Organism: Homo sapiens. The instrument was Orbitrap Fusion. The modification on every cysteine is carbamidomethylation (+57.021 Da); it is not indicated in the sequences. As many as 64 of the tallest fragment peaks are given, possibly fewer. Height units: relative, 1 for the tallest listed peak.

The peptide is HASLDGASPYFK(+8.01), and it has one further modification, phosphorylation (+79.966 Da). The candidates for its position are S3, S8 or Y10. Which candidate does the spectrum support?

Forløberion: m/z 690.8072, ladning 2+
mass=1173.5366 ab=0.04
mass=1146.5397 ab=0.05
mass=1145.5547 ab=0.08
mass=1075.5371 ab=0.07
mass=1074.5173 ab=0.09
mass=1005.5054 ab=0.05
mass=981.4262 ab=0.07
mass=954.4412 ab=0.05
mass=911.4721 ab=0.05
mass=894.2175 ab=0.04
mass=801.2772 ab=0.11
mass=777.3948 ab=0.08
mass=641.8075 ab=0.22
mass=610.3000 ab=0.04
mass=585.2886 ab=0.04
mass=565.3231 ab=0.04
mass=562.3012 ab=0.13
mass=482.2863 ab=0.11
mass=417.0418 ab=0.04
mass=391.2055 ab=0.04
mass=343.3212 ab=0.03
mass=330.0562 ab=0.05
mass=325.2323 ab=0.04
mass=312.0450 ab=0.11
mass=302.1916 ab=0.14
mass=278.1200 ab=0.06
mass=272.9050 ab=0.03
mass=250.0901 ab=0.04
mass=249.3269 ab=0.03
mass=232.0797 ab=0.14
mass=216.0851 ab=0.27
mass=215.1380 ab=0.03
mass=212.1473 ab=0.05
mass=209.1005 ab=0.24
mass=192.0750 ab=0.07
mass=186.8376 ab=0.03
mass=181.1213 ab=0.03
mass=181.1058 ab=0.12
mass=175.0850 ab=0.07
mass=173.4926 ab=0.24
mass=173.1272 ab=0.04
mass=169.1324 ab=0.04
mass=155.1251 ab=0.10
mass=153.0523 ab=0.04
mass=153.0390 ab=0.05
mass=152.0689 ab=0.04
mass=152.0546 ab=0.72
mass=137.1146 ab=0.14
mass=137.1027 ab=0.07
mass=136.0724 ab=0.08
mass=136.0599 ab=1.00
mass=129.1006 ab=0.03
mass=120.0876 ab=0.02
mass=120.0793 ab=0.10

When tested against y7 at 777.3948 and y9 at 1005.5054, the placement at S3 holds and the placement at S8 does not. The evidence from y4 at 562.3012, y7 at 777.3948 and y9 at 1005.5054 fits S3 and not Y10. The site of modification is S3; the peptide is HAS(+79.97)LDGASPYFK(+8.01).

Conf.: 98%
Assignments:
209.1005 → b2
641.8075 → precursor-H3PO4^2
137.1146 → y1-H2O
302.1916 → y2
562.3012 → y4
181.1058 → a2
801.2772 → b8-H2O
120.0793 → immonium F
155.1251 → y1
1074.5173 → y10-H3PO4
777.3948 → y7
136.0724 → immonium Y
1145.5547 → y11-H3PO4
981.4262 → b10-H3PO4
1075.5371 → y10-H3PO4+i
278.1200 → b3-H3PO4
1005.5054 → y9
1146.5397 → y11-H3PO4+i
391.2055 → b4-H3PO4